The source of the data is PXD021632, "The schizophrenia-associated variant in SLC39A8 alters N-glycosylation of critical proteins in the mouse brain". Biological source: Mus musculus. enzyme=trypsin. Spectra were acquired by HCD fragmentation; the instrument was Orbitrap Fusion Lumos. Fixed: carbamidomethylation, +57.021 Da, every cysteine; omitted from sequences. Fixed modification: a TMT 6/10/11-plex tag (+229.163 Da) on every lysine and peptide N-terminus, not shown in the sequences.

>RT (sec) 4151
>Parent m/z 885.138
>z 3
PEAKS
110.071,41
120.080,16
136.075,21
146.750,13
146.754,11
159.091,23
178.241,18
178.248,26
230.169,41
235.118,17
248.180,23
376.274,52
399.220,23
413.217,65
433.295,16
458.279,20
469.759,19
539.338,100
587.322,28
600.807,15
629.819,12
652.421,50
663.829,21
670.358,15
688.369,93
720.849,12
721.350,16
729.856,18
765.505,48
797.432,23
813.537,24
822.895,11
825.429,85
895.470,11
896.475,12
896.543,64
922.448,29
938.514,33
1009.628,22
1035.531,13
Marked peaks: y1 at 376.274, y2 at 539.338, y3 at 652.421, y4 at 765.505, y5 at 896.543, y6 at 1009.628, b2 at 458.279, b3 at 587.322, b4 at 688.369, b5 at 825.429, b5++ at 413.217, b6 at 938.514, b6++ at 469.759, b8++ at 600.807, b11++ at 729.856, b12++ at 822.895, b4-H2O at 670.358, b10-H2O++ at 663.829, b11-H2O++ at 720.849, a5 at 797.432, imm. H at 110.071, imm. F at 120.080, imm. Y at 136.075, imm. W at 159.091, cleaved tag at 230.169, b11-H2O++ M+1 at 721.350
Peptide candidates:
1) IN(+0.98)ETHIFN(+0.98)GSNWIMLIYK [good, 95%]
Chemical formula: C118[13C]8H191N25[15N]2O33S
Calculated mass: 2652.4027 Da
Share of listed intensity explained: 79%
Backbone bonds with an ion: 13 of 17
From protein: Cation-dependent mannose-6-phosphate receptor (M6pr, P24668)
Residues: 107-124
Order not shown by the fragments: I1-N2, F7-N8, G9-N11